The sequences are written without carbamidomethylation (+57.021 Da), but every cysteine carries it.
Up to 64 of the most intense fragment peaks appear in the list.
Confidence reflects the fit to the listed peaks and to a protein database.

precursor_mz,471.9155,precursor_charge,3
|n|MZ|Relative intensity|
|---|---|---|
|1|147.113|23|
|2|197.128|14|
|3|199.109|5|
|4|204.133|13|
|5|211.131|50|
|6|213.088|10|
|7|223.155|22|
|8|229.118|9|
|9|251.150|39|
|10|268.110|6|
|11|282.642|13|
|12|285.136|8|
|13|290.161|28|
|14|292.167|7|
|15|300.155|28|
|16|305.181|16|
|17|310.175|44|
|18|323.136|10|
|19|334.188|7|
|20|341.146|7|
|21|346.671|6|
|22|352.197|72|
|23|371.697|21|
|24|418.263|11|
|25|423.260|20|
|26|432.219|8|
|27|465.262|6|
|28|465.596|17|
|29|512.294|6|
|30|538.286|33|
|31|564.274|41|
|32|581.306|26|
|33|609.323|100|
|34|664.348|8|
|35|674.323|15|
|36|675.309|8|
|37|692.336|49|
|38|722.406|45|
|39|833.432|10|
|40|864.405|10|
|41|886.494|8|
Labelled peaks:
- 147.113: y1
- 199.109: internal TP
- 213.088: internal PD
- 223.155: a2
- 229.118: internal DL
- 251.150: b2
- 282.642: b5++
- 292.167: y2-H2O
- 300.155: internal LAD
- 310.175: y2
- 334.188: b3-H2O
- 341.146: internal PDQ
- 346.671: b6++
- 352.197: b3
- 423.260: y3
- 538.286: y4
- 564.274: b5
- 609.323: y5
- 674.323: b6-H2O
- 675.309: b6-NH3
- 692.336: b6
- 722.406: y6
- 833.432: y7-NH3
Putative peptide: HITPDQLADLYK
Certainty: almost certain
Mods: none | Chemical formula: C64H100N16O20 | Theoretical neutral mass: 1412.7300 Da | Precursor mass error: -3.8 ppm | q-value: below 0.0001 | Neutral mass: 1412.725 Da

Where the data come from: Sample source (organism): Cricetulus griseus. Experimental condition: strain: CHO-K1 (monoclonal antibody producing); material: cells; medium: SFM-II; treatment: 37 °C (no shift). The proteins were cleaved with trypsin. The instrument in this experiment was Orbitrap Eclipse; ions were fragmented by HCD.